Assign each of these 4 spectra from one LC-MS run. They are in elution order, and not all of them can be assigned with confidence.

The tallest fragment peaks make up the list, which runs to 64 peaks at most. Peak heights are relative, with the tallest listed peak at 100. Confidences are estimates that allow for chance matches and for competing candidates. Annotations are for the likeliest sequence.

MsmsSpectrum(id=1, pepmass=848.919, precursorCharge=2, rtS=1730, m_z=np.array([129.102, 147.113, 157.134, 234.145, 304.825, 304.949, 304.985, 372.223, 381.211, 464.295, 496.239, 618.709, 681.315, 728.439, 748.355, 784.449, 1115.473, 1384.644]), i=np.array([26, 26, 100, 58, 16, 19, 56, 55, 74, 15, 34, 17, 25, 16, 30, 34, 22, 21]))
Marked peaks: 147.113: y1 +K | 234.145: y2 +S | 381.211: y3 +F | 496.239: y4 +N(+0.98) | 681.315: y6 +GQ | 1384.644: y13 | 129.102: y1-H2O | 748.355: y14-NH3²⁺ | 157.134: a2
Best candidate: AIQGATSHHLGQN(+0.98)FSK, fairly high, 90%
Explained intensity: 61% | Protein: Bifunctional glutamate/proline--tRNA ligase (Eprs1, Q8CGC7) | Residues: 1235-1250 | Taxon: Mus musculus | Residues the ladder does not order: A1-Q3, G4-L10, G11-Q12

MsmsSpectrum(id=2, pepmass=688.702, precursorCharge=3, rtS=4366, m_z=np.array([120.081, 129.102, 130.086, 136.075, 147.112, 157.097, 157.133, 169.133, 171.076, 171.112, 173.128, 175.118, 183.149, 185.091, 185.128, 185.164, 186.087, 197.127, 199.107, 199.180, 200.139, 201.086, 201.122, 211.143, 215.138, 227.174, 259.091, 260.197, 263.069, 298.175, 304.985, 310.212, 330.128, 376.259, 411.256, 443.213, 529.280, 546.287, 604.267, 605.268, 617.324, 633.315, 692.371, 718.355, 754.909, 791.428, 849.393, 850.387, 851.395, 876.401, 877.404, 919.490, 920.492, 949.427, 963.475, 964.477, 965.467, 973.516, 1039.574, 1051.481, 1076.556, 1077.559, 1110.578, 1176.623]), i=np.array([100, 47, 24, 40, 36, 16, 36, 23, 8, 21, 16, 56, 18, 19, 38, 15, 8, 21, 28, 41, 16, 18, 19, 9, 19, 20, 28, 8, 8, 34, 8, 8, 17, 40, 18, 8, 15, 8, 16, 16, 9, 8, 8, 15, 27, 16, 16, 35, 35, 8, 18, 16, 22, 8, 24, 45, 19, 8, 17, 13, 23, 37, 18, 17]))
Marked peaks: 147.112: y1 +K | 260.197: y2 +L | 546.287: y5 +GNN(+0.98) | 633.315: y6 +S | 973.516: y9 +LNL | 1110.578: y10 +H | 754.909: y14²⁺ | 185.128: b2 +LA | 443.213: b4 +EE | 129.102: y1-H2O | 130.086: y1-NH3 | 157.133: a2
Best candidate: LAEELPSLTHLNLSGNN(+0.98)LK, low, 50%; or LAEELPSLTHLNLSGN(+0.98)NLK, low, 45%
The fragments leave the site open.
Protein: Acidic leucine-rich nuclear phosphoprotein 32 family member B (Anp32b, Q9EST5) | Residues: 83-101 | Taxon: Mus musculus

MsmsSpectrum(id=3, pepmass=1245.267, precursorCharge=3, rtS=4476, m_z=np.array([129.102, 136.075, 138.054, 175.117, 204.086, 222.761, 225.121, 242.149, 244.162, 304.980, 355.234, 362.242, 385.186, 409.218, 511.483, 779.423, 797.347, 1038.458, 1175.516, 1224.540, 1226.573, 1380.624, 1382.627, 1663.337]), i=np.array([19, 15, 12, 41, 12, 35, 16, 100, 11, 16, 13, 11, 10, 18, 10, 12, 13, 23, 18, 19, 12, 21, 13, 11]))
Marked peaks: 175.117: y1 +R | 409.218: y3 +YA | 797.347: y7 | 1224.540: y11 | 1380.624: y13 +GV | 242.149: b2 +IQ | 355.234: b3 +L | 225.121: b2-NH3 | 136.075: imm. Y
Best candidate: IQLQQQQQQSC(+57.02)QHLGLFTSVGVGEQLSEGDYAR isolated at M+1, low, 60%; or none of these, low, 40%

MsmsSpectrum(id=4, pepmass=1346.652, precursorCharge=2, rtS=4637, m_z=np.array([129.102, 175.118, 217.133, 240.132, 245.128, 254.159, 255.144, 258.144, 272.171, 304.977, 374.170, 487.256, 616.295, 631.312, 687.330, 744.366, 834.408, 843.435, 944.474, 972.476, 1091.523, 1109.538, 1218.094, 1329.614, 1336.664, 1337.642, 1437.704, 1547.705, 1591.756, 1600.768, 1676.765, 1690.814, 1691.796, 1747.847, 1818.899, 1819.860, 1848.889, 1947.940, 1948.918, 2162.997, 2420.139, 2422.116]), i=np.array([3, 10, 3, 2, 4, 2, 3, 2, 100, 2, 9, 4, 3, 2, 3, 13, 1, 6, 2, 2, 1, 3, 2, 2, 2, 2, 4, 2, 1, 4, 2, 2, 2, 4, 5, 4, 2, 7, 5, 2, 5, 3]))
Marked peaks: 175.118: y1 +R | 272.171: y2 +P | 744.366: y6 | 843.435: y7 +V | 972.476: y8 +E | 1109.538: y9 +H | 1336.664: y11 +NL | 1437.704: y12 +T | 1600.768: y13 +Y | 1747.847: y14 +F | 1818.899: y15 +A | 258.144: b2 +KE | 631.312: b5 +PFE | 944.474: b8 +LEA | 1091.523: b9 +F | 1848.889: b15 | 1947.940: b16 +V | 2420.139: b20 | 254.159: y2-H2O | 255.144: y2-NH3 | 240.132: b2-H2O | 1337.642: parent-NH3²⁺ | 217.133: int PF-CO | 245.128: int PF | 374.170: int EPF | 487.256: int PFEL | 616.295: int PFELE | 687.330: int PFELEA
Best candidate: KEPFELEAFYTNLHEVPYPDPR isolated at M+1, high, 99%
Explained intensity: 86% | Protein: Heat shock 70 kDa protein 4L (Hspa4l, P48722) | Residues: 437-458 | Taxon: Mus musculus | Residues the ladder does not order: K1-E2, P3-E5, L6-E7, N12-L13, P17-D20

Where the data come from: Sample organism: Mus musculus. Sample conditions: material: male germ cells; fraction: fraction 3. Proteolysis: trypsin. These are HCD spectra acquired on Q Exactive HF.